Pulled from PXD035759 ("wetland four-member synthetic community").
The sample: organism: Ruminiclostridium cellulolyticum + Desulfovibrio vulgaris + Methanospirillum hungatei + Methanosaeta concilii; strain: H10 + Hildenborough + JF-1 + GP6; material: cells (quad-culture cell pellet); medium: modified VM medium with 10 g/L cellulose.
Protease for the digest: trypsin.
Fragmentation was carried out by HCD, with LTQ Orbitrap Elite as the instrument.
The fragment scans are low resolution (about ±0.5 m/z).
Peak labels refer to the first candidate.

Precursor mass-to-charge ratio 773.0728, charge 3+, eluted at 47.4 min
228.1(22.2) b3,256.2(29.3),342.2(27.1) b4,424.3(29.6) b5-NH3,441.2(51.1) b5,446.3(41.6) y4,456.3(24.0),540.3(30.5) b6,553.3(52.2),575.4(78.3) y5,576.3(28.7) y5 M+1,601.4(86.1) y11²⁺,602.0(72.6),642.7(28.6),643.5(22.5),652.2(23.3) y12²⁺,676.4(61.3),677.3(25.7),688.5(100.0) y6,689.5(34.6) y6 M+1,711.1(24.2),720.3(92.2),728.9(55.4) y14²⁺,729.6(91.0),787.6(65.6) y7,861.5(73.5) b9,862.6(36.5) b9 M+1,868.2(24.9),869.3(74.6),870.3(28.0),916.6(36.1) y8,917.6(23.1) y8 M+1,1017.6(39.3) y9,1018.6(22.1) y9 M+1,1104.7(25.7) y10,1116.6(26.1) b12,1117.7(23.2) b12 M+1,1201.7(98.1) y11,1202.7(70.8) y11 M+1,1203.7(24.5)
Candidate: AGVNVVTGYPGTPSTEVLETVAR
Match confidence: secure
Also possible: -
Elemental formula: C101H165N27O35; Monoisotopic mass: 2316.1961 Da; Protein: Indolepyruvate oxidoreductase subunit IorA (Ccel_1389, B8I1E5); Position in protein: 19-41; Organism: Ruminiclostridium cellulolyticum; Measured neutral mass: 2316.197 Da